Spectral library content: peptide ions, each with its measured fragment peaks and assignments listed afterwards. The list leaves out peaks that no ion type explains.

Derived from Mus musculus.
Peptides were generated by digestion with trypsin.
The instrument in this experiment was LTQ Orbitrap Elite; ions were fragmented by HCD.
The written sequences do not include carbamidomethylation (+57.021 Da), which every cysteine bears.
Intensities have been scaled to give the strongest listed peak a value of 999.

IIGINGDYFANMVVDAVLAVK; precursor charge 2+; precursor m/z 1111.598
129.102	49	y1-H2O+
136.076	43	Imm-Y
143.118	151	IG-CO internal
147.113	122	y1+
171.113	68	IG internal
172.071	93	NG internal
199.180	526	a2+
227.175	429	b2+
228.134	36	IN internal
246.181	155	y2+
284.197	999	b3+
285.156	148	GIN internal
286.140	48	VDA internal
287.099	166	NGD internal
317.219	307	y3+
342.178	55	GING internal
369.286	376	a4+
397.281	101	b4+
398.240	122	IGIN internal
430.303	397	y4+
450.162	87	NGDY internal
494.298	53	b5-NH3+
511.324	88	b5+
529.372	144	y5+
551.323	37	b6-NH3+
600.408	237	y6+
666.347	121	b7-NH3+
683.372	111	b7+
715.436	268	y7+
814.504	362	y8+
829.417	53	b8-NH3+
846.433	74	b8+
913.567	302	y9+
990.000	39	y19-NH3++
993.501	48	b9+
998.507	41	y19++
1044.611	244	y10+
1055.058	40	y20++
1103.075	40	precursor-NH3++
1158.655	440	y11+
1178.578	68	b11+
1229.691	685	y12+
1309.636	38	b12+
1376.757	485	y13+
1539.818	262	y14+
1654.845	101	y15+
1711.865	231	y16+
1825.912	267	y17+
1996.030	37	y19+
Chance of being right: 99%

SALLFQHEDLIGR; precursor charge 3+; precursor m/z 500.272
120.081	175	Imm-F
131.082	802	a2+
157.134	65	AL-CO internal
158.092	12	y1-NH3+
159.077	465	b2+
175.119	68	y1+
185.129	39	AL internal
199.181	283	LL-CO internal
215.114	28	y2-NH3+
227.176	181	LL internal
232.141	158	y2+
233.165	106	LF-CO internal
249.099	53	HE-H2O internal
254.151	32	b3-H2O+
261.160	54	LF internal
267.110	28	HE internal
272.161	338	b3+
276.135	143	FQ internal
298.214	18	ALL internal
345.225	102	y3+
357.251	16	a4+
374.245	26	LLF internal
382.136	24	HED internal
385.246	33	b4+
389.219	39	LFQ internal
411.217	11	y7-H2O++
413.194	63	FQH internal
420.223	570	y7++
447.583	14	y11+++
458.310	180	y4+
475.248	259	y8-H2O++
475.743	397	y8-NH3++
484.253	112	y8++
494.602	12	precursor-NH3+++
526.278	32	LFQH internal
542.238	28	FQHE internal
548.781	32	y9-H2O++
549.281	33	y9-H2O++ iso1
557.787	999	y9++
573.337	207	y5+
605.325	34	y10-H2O++
605.819	66	y10-NH3++
614.329	898	y10++
661.867	18	y11-H2O++
662.362	46	y11-NH3++
670.872	640	y11++
684.368	28	y6-H2O+
702.379	357	y6+
706.390	53	y12++
706.892	59	y12++ iso1
822.414	13	y7-NH3+
839.438	590	y7+
949.486	24	y8-H2O+
950.474	59	y8-NH3+
967.497	139	y8+
1114.565	104	y9+
Chance of being right: 99%

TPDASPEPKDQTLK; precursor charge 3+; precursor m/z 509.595
129.102	260	y1-H2O+
130.086	99	y1-NH3+
147.113	164	y1+
159.076	48	AS internal
171.113	185	a2+
181.098	26	b2-H2O+
185.092	65	SP internal
187.071	61	DA internal
199.108	141	b2+
213.087	118	PD internal
226.155	65	PK internal
227.103	103	PE internal
260.197	42	y2+
274.103	35	DAS internal
284.124	70	PDA internal
296.125	26	b3-H2O+
314.135	72	b3+
341.184	20	PKD internal
385.173	38	b4+
415.243	483	y7++
454.197	47	b5-H2O+
472.204	95	b5+
475.913	999	y13+++
489.305	55	y4+
503.587	85	precursor-H2O+++
528.290	229	y9++
562.801	28	y10-H2O++
569.263	21	b6+
570.290	56	PKDQT internal
571.807	218	y10++
598.325	26	y11-H2O++
598.822	33	y11-H2O++ iso1
604.330	141	y5+
607.324	215	y11++
655.832	52	y12-H2O++
664.839	579	y12++
683.376	67	PKDQTL internal
698.301	52	b7+
704.859	21	y13-NH3++
713.364	213	y13++
732.424	85	y6+
811.461	34	y7-H2O+
829.477	297	y7+
958.521	28	y8+
1055.572	130	y9+
1142.600	21	y10+
Chance of being right: 99%

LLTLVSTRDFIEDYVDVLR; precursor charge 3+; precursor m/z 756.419
120.081	149	Imm-F
136.076	79	Imm-Y
175.119	92	y1+
187.144	95	LT-CO internal
197.128	88	LT-H2O internal
199.181	415	a2+
215.139	104	LT internal
227.176	243	b2+
310.213	101	b3-H2O+
314.208	35	TLV internal
328.224	128	b3+
387.272	111	y3+
423.298	62	b4-H2O+
502.300	120	y4+
601.368	117	y5+
764.431	140	y6+
820.921	79	y13++
855.430	44	y14-H2O++
864.435	489	y14++
879.457	150	y7+
913.969	573	y15++
970.513	313	y16++
981.520	50	b17-H2O++
1008.509	168	y8+
1012.024	64	y17-H2O++
1021.034	999	y17++
1077.578	119	y18++
1146.649	80	b10+
Chance of being right: 90%

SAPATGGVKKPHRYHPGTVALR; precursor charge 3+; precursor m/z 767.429
131.081	102	a2+
141.102	86	AP-CO internal
159.076	53	b2+
169.097	120	AP internal
175.119	109	y1+
216.099	14	TGG internal
240.135	25	APA internal
252.134	40	PAT-H2O internal
256.129	70	b3+
270.145	93	PAT internal
309.154	29	b4-H2O+
327.167	24	b4+
357.221	22	y7++
384.185	22	PATGG internal
428.217	16	b5+
483.255	18	PATGGV internal
682.385	94	y19+++
693.878	33	y12-NH3++
702.386	291	y12++
713.430	140	y7+
714.739	999	y20+++
738.417	55	y21+++
761.423	37	precursor-H2O+++
830.480	207	y14++
850.487	24	y8+
880.014	44	y15++
880.517	58	y15++ iso1
908.525	105	y16++
937.035	403	y17++
979.055	26	y18-NH3++
987.559	339	y18++
1013.547	33	y9+
1014.556	51	y19-NH3++
1023.075	225	y19++
1063.099	38	y20-NH3++
1071.602	205	y20++
Chance of being right: 99%

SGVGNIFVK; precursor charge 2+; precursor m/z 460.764
120.081	440	Imm-F
129.102	318	y1-H2O+
130.086	99	y1-NH3+
145.061	178	b2+
147.113	257	y1+
216.136	21	a3+
226.119	29	b3-H2O+
244.130	63	b3+
246.182	136	y2+
271.140	30	VGN internal
285.156	155	GNI internal
301.151	20	b4+
375.202	25	NIF internal
384.226	20	VGNI internal
388.738	48	y7++
393.250	172	y3+
398.167	20	b5-NH3+
415.197	35	b5+
432.225	111	GNIF internal
451.759	28	precursor-H2O++
452.256	32	precursor-NH3++
506.334	53	y4+
511.248	38	b6-NH3+
620.373	110	y5+
677.399	999	y6+
776.466	182	y7+
833.488	110	y8+
Chance of being right: 99%